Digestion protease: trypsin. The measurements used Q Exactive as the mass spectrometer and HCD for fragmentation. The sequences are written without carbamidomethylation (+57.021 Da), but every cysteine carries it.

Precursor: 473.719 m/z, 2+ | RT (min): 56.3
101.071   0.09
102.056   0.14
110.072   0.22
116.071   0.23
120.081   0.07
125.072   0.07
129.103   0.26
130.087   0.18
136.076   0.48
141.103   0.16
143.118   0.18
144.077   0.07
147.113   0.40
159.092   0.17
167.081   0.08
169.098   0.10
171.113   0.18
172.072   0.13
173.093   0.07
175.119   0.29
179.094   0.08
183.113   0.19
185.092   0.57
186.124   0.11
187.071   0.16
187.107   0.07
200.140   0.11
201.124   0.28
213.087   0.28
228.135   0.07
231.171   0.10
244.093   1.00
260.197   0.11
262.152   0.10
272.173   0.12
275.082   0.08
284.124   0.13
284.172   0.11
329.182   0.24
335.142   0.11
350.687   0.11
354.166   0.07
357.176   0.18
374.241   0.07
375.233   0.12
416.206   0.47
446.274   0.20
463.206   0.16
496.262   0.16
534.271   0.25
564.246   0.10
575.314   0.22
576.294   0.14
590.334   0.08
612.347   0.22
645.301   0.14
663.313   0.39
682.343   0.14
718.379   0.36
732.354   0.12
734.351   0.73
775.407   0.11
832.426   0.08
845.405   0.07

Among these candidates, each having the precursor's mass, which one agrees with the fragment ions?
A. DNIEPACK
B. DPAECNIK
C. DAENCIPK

Best fit: B
How many b and y ions does each candidate match? 2 for A, 9 for B and 3 for C.

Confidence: almost certain, 99%
Fragment matches:
m/z 102.06: imm. E
m/z 129.10: y1-H2O
m/z 130.09: y1-NH3
m/z 147.11: y1
m/z 185.09: a2
m/z 213.09: b2
m/z 260.20: y2
m/z 284.12: b3
m/z 374.24: y3
m/z 416.21: y7^2+
m/z 534.27: y4
m/z 645.30: y5-H2O
m/z 663.31: y5
m/z 734.35: y6